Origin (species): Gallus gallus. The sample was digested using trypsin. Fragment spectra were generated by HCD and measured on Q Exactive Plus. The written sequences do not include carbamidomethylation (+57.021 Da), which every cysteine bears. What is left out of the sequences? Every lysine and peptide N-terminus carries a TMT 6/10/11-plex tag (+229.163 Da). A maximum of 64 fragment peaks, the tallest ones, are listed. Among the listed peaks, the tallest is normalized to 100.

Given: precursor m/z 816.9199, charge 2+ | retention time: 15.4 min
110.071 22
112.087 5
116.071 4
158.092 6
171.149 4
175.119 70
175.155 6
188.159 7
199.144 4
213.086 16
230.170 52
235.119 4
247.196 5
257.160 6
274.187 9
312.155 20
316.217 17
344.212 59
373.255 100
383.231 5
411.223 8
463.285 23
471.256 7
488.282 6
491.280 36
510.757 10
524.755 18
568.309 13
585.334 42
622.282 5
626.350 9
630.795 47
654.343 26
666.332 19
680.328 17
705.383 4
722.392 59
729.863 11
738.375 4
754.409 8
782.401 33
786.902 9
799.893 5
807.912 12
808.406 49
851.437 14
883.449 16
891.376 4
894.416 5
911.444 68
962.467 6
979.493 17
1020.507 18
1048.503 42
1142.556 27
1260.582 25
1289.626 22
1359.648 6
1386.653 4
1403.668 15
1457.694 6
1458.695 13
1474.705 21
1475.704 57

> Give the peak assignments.
y3 = 373.255; y1 = 175.119; b5 = 911.444; y6 = 722.392; b1 = 344.212; whole tag = 230.170; prec-NH3^2 = 808.406; b8^2 = 630.795; y5 = 585.334; b6 = 1048.503; b2 = 491.280; b4 = 782.401; y9 = 1142.556; b3 = 654.343; b8 = 1260.582; a2 = 463.285; Imm-H = 110.071; y10 = 1289.626; int PDV = 312.155; b6^2 = 524.755; a6 = 1020.507; b9^2 = 680.328; a1 = 316.217; y8 = 979.493; a5 = 883.449; int PD = 213.086; y7 = 851.437; y5-NH3 = 568.309; prec-H2O^2 = 807.912; b10^2 = 729.863; y2 = 274.187; a3 = 626.350; a4 = 754.409; int PDVV = 411.223; y4-NH3 = 471.256; y2-NH3 = 257.160; y1-NH3 = 158.092; y4 = 488.282; b9 = 1359.648; y8-NH3 = 962.467; Imm-R-NH3 = 112.087; b5-NH3 = 894.416; b8-NH3^2 = 622.282; int VV = 199.144; int HP = 235.119; int VV-CO = 171.149

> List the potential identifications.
{"NFYQEHPDVVR": "99%"}

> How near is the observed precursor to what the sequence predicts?
Taking 816.9202 as the calculated m/z, the error equals -0.4 ppm.

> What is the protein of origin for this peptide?
Probable ATP-dependent RNA helicase DDX5 (DDX5, A0A3S5ZPN3), residues 53 to 63; the same sequence is also encoded elsewhere (other genes: 1).

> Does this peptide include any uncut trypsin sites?
No, none.